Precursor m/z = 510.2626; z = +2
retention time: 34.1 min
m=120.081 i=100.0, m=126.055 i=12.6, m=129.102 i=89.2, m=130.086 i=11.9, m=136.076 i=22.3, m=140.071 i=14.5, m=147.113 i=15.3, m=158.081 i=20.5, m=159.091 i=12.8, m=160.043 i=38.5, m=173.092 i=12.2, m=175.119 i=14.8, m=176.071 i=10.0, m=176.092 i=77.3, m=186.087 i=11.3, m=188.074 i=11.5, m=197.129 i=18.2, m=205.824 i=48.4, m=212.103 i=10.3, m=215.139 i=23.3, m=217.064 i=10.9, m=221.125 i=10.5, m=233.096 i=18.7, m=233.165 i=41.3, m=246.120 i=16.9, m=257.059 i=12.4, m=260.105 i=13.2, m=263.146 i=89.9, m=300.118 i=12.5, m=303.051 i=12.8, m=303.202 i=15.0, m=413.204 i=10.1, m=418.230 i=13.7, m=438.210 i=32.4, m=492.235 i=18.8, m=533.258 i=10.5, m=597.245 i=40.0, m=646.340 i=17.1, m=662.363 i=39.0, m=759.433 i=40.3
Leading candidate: ELDPNLYR, tentative, 45%
Observed mass: 1018.511 Da
Peak identities: 136.076 (immonium Y), 175.119 (y1), 215.139 (a2), 662.363 (y5)

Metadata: The sample comes from Homo sapiens. The sample: material: organoid conditioned medium; treatment: forskolin; dose: 10 µM; time: 24 h secretion after 5 days differentiation; extract: 10 kDa filtrate, endogenous peptides. Digestion of the proteins employed trypsin. Mass spectrometer Q Exactive HF, fragmentation HCD.